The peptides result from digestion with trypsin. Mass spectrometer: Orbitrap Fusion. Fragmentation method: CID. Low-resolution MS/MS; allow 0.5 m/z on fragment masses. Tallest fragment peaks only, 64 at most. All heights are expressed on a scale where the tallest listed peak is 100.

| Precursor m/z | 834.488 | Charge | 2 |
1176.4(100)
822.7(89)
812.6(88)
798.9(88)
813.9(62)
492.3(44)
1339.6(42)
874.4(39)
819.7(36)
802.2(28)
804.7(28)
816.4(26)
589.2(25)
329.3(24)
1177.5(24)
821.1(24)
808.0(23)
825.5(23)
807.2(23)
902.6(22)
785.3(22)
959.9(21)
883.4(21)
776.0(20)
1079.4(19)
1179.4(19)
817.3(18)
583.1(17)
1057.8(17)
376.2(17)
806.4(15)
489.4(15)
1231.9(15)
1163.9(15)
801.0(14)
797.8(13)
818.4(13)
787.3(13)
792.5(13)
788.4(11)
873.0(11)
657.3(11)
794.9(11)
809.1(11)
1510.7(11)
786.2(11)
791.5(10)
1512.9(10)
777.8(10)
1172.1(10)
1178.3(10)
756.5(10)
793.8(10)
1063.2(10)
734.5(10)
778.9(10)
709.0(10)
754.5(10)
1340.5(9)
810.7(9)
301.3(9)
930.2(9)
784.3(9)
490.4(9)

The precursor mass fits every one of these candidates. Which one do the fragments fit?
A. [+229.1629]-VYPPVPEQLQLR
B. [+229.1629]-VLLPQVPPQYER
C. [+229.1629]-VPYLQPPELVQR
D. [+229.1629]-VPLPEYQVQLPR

A, peptide [+229.1629]-VYPPVPEQLQLR. Per candidate, the matched b and y ions number 9 for A, 2 for B, 4 for C and 2 for D.

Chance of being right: 99%
Labelled peaks:
301.3 → a1
329.3 → b1
492.3 → b2
589.2 → b3
657.3 → y5
785.3 → b5
825.5 → precursor-H2O++
883.4 → y7
1079.4 → y9
1176.4 → y10
1177.5 → y10 isotope
1339.6 → y11
1340.5 → y11 isotope